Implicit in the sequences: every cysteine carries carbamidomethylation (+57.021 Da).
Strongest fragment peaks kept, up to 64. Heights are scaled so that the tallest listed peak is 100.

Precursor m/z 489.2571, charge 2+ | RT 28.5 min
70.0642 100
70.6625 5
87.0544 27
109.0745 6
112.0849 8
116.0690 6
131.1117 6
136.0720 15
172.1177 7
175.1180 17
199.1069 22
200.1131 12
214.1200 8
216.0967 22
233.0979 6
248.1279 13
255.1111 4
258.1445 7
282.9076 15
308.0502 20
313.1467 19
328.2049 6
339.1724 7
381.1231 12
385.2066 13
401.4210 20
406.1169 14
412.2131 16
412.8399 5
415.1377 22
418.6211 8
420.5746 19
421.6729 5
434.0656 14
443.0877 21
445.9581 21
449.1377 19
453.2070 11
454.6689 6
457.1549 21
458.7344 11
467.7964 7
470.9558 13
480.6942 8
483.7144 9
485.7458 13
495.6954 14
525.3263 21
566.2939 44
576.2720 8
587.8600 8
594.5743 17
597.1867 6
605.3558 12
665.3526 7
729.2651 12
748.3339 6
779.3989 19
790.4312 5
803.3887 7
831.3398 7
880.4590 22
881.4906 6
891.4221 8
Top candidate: PTNVIYDR - very high
Mods: none | Bond coverage: 6 of 7 | Protein: 2-keto-3-deoxygluconate kinase (kdgK1, I3R1Y9) | Residues: 100-107 | Taxon: Haloferax mediterranei
Marked peaks: Imm-P 70.06 | Imm-N 87.05 | Imm-R-NH3 112.08 | Imm-Y 136.07 | y1 175.12 | b2 199.11 | b3 313.15 | b4 412.21 | y3 453.21 | y4 566.29 | y5 665.35 | y6 779.40 | b7 803.39 | y7 880.46

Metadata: Source organism: Haloferax mediterranei ATCC 33500. Proteolysis: trypsin. Peptides were fragmented with CID.